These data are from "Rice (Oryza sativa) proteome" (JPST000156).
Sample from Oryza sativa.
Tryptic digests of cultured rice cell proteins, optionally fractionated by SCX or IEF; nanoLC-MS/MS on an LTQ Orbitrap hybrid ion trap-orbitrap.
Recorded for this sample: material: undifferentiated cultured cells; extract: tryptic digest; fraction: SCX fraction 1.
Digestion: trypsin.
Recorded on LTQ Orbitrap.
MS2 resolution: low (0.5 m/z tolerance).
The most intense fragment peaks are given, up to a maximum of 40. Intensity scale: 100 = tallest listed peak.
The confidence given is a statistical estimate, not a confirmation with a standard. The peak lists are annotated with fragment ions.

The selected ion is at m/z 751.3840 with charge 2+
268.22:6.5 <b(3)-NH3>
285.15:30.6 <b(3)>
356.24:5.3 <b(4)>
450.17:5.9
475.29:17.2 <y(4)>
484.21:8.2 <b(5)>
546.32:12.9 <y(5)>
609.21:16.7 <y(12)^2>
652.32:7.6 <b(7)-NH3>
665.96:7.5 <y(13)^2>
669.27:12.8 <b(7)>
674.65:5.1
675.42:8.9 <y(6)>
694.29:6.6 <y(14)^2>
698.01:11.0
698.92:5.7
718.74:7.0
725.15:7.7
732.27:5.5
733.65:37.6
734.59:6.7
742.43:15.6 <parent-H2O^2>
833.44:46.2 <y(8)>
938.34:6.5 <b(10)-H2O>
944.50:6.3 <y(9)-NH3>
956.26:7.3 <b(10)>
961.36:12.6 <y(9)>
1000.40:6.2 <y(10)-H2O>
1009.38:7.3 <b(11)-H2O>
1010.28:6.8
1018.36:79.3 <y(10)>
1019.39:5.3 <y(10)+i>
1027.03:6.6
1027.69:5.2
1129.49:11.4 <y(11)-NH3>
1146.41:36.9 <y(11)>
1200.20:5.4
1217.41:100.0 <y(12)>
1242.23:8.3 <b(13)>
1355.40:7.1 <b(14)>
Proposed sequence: NGIAQGQGTEASQLK
Conf.: very high
Modified residues: none | Monoisotopic mass: 1500.7532 Da | Matched intensity: 81% | Backbone bonds with an ion: 12 of 14 | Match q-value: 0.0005 | Neutral mass: 1500.753 Da